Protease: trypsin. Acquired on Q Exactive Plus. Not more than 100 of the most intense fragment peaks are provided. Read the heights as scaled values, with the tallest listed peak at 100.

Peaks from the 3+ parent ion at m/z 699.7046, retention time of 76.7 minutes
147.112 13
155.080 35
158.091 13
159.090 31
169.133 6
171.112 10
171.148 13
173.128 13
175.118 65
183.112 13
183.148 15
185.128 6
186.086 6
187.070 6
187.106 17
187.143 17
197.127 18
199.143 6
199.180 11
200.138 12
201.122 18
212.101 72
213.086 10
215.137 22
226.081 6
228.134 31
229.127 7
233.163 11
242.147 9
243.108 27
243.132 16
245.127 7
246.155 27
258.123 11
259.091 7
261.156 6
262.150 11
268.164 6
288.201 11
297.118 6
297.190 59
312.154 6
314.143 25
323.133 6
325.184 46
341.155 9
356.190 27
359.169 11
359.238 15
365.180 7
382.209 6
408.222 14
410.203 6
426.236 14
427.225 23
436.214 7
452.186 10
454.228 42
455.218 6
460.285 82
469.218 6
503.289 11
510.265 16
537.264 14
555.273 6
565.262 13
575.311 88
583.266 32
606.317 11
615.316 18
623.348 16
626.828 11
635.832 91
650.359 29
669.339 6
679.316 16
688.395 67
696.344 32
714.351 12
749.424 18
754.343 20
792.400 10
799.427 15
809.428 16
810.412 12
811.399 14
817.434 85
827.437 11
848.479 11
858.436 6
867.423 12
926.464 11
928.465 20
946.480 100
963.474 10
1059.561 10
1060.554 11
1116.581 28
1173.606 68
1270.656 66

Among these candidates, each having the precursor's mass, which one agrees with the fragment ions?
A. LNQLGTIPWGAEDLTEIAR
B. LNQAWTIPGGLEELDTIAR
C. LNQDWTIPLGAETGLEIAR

Option B: LNQAWTIPGGLEELDTIAR. The number of matched b and y ions is 7 for A, 18 for B and 5 for C.

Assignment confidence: very strong
What each peak is: 155.080 is internal PG, 158.091 is y1-NH3+, 159.090 is imm. W, 171.112 is internal GL, 175.118 is y1+, 185.128 is internal IA, 187.143 is internal TI-CO, 197.127 is internal TI-H2O, 200.138 is a2+, 212.101 is internal PGG, 215.137 is internal TI, 228.134 is b2+, 229.127 is y2-NH3+, 243.108 is internal NQ, 243.132 is internal LE, 246.155 is y2+, 258.123 is internal AW, 259.091 is internal EE, 268.164 is internal IPG, 314.143 is internal NQA, 325.184 is internal IPGG, 356.190 is b3+, 359.169 is internal AWT, 359.238 is y3+, 410.203 is b4-NH3+, 427.225 is b4+, 454.228 is internal PGGLE, 460.285 is y4+, 575.311 is y5+, 583.266 is internal PGGLEE, 626.828 is y12-H2O++, 635.832 is y12++, 688.395 is y6+, 696.344 is b6-H2O+, 714.351 is b6+, 799.427 is y7-H2O+, 809.428 is b7-H2O+, 810.412 is b7-NH3+, 817.434 is y7+, 827.437 is b7+, 928.465 is y8-H2O+, 946.480 is y8+, 1059.561 is y9+, 1116.581 is y10+, 1173.606 is y11+, 1270.656 is y12+